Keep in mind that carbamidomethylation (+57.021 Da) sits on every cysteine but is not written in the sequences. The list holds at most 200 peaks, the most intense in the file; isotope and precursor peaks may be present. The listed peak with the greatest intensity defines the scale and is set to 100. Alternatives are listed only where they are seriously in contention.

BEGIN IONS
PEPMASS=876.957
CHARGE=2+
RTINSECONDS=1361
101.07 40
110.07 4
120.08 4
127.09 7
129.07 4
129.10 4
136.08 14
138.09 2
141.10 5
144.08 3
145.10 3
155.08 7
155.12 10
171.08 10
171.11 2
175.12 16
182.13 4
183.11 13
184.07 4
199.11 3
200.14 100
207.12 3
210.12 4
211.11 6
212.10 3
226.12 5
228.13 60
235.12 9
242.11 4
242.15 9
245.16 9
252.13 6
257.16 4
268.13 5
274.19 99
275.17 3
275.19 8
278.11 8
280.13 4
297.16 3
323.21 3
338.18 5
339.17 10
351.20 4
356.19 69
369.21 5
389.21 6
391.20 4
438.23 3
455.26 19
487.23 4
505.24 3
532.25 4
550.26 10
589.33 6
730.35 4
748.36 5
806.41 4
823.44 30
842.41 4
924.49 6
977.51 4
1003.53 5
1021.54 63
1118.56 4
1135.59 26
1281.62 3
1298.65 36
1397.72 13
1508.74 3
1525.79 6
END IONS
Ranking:
1) NIQVYNPTPHSLDVR (0.99)
Chemical formula: C77H121N23O24; Matched intensity: 82%; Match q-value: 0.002; Neutral mass: 1751.899 Da; Stretches of unproven order: N1-I2, P9-H10, S11-L12
Peak annotations: 200.14 is a(2), 274.19 is y(2), 356.19 is b(3), 1021.54 is y(9), 228.13 is b(2), 101.07 is Imm-Q, 1298.65 is y(11), 823.44 is y(7), 1135.59 is y(10), 455.26 is b(4), 175.12 is y(1), 136.08 is Imm-Y, 1397.72 is y(12), 550.26 is internal PHSLD, 339.17 is b(3)-NH3, 235.12 is internal PH, 242.15 is internal IQ, 275.19 is y(2) isotope, 278.11 is internal YN, 389.21 is y(3), 924.49 is y(8), 589.33 is y(5), 1525.79 is y(13), 211.11 is b(2)-NH3, 1003.53 is y(9)-H2O, 338.18 is b(3)-H2O, 210.12 is b(2)-H2O, 1118.56 is y(10)-NH3, 391.20 is internal QVY, 110.07 is Imm-H, 806.41 is y(7)-NH3, 257.16 is y(2)-NH3, 212.10 is internal NP, 505.24 is internal QVYN, 438.23 is b(4)-NH3, 207.12 is internal PH-CO, 1508.74 is y(13)-NH3, 1281.62 is y(11)-NH3, 199.11 is internal PT, 171.11 is internal PT-CO

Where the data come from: Organism: Equus caballus. Enzyme used for proteolysis: trypsin. MS used: Q Exactive.